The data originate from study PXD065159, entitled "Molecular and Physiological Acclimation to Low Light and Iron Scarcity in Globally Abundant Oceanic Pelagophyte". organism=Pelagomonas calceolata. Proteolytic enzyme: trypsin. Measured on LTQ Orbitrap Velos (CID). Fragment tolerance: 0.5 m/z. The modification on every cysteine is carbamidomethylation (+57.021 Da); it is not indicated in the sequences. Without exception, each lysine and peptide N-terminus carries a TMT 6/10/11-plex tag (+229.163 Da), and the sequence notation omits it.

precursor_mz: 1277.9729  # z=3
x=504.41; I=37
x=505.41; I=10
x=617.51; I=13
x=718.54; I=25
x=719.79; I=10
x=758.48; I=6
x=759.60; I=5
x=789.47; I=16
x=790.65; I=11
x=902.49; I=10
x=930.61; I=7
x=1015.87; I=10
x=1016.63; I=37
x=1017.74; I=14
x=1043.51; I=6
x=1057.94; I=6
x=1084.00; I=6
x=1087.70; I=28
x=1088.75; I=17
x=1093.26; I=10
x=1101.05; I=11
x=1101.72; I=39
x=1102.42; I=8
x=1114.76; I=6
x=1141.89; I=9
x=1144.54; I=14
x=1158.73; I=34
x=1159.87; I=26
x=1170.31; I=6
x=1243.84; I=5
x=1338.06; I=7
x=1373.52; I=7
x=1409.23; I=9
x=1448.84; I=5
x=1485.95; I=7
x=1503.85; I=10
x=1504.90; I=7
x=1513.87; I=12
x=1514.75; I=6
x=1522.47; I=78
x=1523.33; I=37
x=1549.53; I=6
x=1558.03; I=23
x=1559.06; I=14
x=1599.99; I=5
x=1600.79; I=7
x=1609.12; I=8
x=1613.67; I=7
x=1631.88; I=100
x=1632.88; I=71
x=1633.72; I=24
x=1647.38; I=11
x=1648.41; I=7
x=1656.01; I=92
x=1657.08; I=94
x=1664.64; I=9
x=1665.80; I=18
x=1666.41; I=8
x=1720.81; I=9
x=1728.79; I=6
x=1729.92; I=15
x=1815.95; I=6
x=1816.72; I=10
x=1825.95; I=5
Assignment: VDGAADSGLEEDDGAPSTTIDDEAIAANLATLQK - 90%
Formula: C155[13C]8H265N39[15N]2O64; Calculated mass: 3830.8951 Da; Share of listed intensity explained: 61%; Backbone bonds with an ion: 14 of 33; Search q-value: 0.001; Residues the ladder does not order: V1-G3, A4-D6, S7-E10, E11-D13, G14-A15, T18-I25, N28-L29, Q33-K34
What each peak is:
1631.88: b15
1656.01: b32-H2O++
1522.47: b29++
1632.88: b15 13C
504.41: y2
1016.63: y7
1158.73: y9
1087.70: y8
1159.87: y9 13C
718.54: y4
1558.03: b30++
1088.75: y8 13C
789.47: y5
1017.74: y7 13C
1144.54: b10
617.51: y3
1101.05: y19++
1503.85: b13
902.49: b8 or y6
505.41: y2 13C
1664.64: b32++
1666.41: y31++
1504.90: b13 13C
1613.67: b15-H2O
1815.95: b17
758.48: b6
1114.76: b21-H2O++
1728.79: b16
1043.51: y18-H2O++